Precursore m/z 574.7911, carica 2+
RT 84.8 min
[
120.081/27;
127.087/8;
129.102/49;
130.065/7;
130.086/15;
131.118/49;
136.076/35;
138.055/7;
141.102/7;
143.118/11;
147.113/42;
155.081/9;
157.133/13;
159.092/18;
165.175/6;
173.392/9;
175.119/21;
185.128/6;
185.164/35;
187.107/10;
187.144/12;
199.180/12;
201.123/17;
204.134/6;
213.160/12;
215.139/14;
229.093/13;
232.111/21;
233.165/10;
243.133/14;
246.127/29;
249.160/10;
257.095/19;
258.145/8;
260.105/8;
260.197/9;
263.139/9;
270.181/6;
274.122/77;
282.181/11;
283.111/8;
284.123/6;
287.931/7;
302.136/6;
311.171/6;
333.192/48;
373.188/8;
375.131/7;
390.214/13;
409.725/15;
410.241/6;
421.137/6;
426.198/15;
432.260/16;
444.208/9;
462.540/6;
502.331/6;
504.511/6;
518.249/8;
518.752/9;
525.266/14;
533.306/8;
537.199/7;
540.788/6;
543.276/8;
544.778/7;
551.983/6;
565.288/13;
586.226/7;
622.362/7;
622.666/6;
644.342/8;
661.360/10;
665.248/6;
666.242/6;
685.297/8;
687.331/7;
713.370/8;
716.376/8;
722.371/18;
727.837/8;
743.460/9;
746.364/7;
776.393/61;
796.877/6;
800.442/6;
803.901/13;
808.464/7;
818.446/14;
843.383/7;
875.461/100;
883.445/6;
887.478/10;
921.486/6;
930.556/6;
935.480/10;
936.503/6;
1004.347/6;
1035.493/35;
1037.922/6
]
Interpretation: LC[+57.0215]VDQTVWK, 99%
Modified residues: carbamidomethylation on C2; Matched intensity: 40%; Bonds covered: 8 of 8; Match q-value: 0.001; Observed mass: 1147.568 Da; Order not fixed by the main ion series: none
Peak identities:
ion	m/z
y1	147.113
y2	333.192
y3	432.260
y4	533.306
y5	661.360
y6	776.393
y7	875.461
y8	1035.493
y8²⁺	518.249
b2	274.122
b3	373.188
y1-H2O	129.102
y1-NH3	130.086
y5-NH3	644.342
a2	246.127
int. C[+57.0215]VD	375.131
int. VDQT	444.208
imm. W	159.092
y8²⁺ iso1	518.752

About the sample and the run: Recorded for this sample: organism: human gut microbiota; material: fecal microbes (stool). The proteins had been digested by trypsin. Fragmentation by HCD; spectra measured on Orbitrap Fusion.